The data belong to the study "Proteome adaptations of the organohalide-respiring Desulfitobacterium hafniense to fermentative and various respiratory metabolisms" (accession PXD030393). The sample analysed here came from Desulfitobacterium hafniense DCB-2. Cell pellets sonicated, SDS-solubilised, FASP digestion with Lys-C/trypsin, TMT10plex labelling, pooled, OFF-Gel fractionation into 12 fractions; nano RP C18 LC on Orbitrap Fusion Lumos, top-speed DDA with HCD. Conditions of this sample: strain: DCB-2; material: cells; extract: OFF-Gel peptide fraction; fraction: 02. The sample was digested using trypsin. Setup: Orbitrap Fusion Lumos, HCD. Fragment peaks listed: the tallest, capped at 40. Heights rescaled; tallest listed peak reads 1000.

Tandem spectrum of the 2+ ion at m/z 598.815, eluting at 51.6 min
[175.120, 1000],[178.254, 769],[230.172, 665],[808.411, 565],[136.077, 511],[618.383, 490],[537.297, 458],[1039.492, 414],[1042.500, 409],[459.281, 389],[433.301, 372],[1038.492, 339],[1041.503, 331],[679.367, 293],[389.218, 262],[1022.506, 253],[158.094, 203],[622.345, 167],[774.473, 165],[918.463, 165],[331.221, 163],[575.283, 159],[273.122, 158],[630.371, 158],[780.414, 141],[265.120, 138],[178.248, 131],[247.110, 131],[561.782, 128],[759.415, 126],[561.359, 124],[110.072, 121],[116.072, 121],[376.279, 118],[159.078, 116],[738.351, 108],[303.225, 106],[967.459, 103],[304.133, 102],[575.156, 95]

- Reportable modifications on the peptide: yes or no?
  Yes. The peptide carries the following: a TMT 6/10/11-plex tag on the N-terminus.

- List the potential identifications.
  1. (tmt)-TQYGEVDR (confidence 99%)

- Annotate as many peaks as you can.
  136.077  imm(Y)
158.094  y1-NH3
175.120  y1
230.172  tag ion
273.122  y2-NH3
303.225  a1
331.221  b1
389.218  y3
459.281  b2
575.283  y5
622.345  b3
679.367  b4
738.351  y6
780.414  a5
808.411  b5
1022.506  b7

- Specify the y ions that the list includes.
  y1, y3, y5 and y6.

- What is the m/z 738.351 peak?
  That peak, m/z 738.351, is y6: the last 6 residues (YGEVDR), charge 1+.

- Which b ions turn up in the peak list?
  b1, b2, b3, b4, b5 and b7.